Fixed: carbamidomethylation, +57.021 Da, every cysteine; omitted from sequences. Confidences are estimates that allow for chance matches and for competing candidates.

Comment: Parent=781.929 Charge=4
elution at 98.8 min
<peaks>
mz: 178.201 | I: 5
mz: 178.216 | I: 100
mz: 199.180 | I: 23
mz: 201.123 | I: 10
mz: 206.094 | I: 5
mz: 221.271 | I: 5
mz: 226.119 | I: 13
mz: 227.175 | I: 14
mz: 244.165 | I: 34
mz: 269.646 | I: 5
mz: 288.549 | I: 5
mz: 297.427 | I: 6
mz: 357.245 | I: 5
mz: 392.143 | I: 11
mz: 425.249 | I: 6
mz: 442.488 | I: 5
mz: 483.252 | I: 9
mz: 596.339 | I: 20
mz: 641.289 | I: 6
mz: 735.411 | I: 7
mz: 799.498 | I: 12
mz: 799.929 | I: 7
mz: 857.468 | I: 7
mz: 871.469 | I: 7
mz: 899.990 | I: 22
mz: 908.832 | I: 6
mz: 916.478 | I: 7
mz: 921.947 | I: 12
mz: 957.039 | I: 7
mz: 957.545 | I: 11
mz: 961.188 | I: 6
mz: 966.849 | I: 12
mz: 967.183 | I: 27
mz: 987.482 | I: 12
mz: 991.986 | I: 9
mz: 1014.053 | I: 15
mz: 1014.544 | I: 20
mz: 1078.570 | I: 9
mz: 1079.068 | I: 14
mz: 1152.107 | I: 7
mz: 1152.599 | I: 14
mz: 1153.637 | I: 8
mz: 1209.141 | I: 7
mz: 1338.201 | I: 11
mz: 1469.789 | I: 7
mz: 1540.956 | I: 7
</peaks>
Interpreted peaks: 244.165 [y2 +PK]; 357.245 [y3 +I]; 799.498 [y6 +TK[GG]V]; 1469.789 [y12]; 735.411 [y12^2]; 799.929 [y13^2 +E]; 899.990 [y15^2 +SI]; 1014.053 [y17^2 +DI]; 1078.570 [y18^2 +E]; 1152.107 [y19^2 +F]; 966.849 [y25^3]; 227.175 [b2 +LL]; 961.188 [b25^3]; 199.180 [a2]; 392.143 [internal FED]; 596.339 [internal PQGTVI]; 967.183 [y25^3+i]; 1079.068 [y18^2+i]; 1152.599 [y19^2+i]
Proposed peptides:
* LLPQGTVIFEDISIEHFEGTVTK[GG]VIPK (fairly confident)
Molecular formula: C144H230N34O43; Intensity explained: 46%; Backbone bonds with an ion: 10 of 26; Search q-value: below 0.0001; Protein's organism: Homo sapiens; Order not shown by the fragments: P3-I8, D11-I12, S13-I14, H16-V21, T22-V24, P26-K27

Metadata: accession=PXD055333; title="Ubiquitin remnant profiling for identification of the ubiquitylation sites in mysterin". Sampled organism(s): Homo sapiens. Conditions of this sample: strain: HEK293T; material: cells; genotype: mysterin RZ finger mutant (H4509A) overexpression; extract: K-ε-GG ubiquitin remnant peptide enrichment. The digesting enzyme was trypsin. Tandem mass spectra were obtained on Orbitrap Fusion Lumos by means of HCD fragmentation.